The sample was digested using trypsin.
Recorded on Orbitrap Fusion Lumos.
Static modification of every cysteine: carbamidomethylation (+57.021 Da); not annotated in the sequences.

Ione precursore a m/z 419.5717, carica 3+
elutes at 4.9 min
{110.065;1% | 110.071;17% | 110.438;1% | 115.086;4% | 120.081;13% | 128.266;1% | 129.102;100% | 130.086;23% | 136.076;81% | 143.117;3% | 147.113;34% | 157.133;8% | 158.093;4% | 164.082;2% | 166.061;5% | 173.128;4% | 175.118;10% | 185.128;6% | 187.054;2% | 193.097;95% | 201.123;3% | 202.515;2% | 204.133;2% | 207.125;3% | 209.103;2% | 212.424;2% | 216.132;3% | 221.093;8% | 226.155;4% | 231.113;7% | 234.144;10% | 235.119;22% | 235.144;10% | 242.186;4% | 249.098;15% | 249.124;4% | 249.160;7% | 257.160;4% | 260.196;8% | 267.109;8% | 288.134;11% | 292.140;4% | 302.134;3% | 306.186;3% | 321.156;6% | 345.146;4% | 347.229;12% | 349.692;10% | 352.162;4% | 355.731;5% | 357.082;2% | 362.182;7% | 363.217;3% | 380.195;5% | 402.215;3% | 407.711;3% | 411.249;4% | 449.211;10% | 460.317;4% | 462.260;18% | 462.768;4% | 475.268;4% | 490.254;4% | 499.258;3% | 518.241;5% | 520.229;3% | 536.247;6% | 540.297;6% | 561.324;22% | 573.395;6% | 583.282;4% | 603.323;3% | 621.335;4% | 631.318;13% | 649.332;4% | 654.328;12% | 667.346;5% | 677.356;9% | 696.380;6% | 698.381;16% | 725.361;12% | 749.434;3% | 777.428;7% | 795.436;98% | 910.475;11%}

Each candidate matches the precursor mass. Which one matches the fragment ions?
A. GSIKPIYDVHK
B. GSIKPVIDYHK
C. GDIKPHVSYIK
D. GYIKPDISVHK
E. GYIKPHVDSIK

E: GYIKPHVDSIK.

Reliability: confident
Matched peaks:
- y1+ +K, 147.113
- y2+ +I, 260.196
- y3+ +S, 347.229
- y4+ +D, 462.260
- y5+ +V, 561.324
- y6+ +H, 698.381
- y6++, 349.692
- b2+ +GY, 221.093
- b6+, 696.380
- b8+ +VD, 910.475
- b9++ +S, 499.258
- y1-H2O+, 129.102
- y1-NH3+, 130.086
- y2-H2O+, 242.186
- b7-H2O+, 777.428
- b9-H2O++, 490.254
- a2+, 193.097
- internal SI-CO, 173.128
- internal SI, 201.123
- internal PH-CO, 207.125
- internal KP, 226.155
- internal PH, 235.119
- internal VDS, 302.134
- internal HVD, 352.162
- internal PHVD, 449.211
- internal PHVDS, 536.247
- internal PHVDSI, 649.332
- immonium H, 110.071
- immonium Y, 136.076